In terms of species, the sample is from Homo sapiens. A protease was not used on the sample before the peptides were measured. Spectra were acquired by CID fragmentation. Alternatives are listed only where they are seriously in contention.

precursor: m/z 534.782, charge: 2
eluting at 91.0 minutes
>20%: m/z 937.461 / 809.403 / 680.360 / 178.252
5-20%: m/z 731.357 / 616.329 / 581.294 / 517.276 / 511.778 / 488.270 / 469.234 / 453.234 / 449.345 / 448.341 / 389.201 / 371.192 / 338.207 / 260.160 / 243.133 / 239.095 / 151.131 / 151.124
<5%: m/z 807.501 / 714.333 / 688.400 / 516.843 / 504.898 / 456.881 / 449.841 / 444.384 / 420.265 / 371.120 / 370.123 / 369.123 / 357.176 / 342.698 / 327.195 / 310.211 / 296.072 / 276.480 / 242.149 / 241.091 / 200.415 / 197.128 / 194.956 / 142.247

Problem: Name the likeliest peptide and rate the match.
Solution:
1. (-17.03)-QLLDQVEQI (prob. 99%)

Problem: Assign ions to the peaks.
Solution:
197.128 a2
242.149 y2-H2O
243.133 y2-NH3
260.160 y2
310.211 a3
338.207 b3
357.176 int LDQ
371.192 y3-H2O
389.201 y3
453.234 b4
488.270 y4
581.294 b5
616.329 y5
680.360 b6
714.333 y6-NH3
731.357 y6
809.403 b7
937.461 b8

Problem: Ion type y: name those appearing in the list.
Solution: y2, y3, y4, y5 and y6.

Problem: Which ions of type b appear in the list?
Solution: b3, b4, b5, b6, b7 and b8.

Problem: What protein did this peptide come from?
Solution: Transmembrane emp24 domain-containing protein 4 (TMED4, Q7Z7H5), residues 162 to 170.

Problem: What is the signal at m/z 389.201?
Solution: Assignment for m/z 389.201: y3, i.e. the last 3 residues (EQI), charge 1+.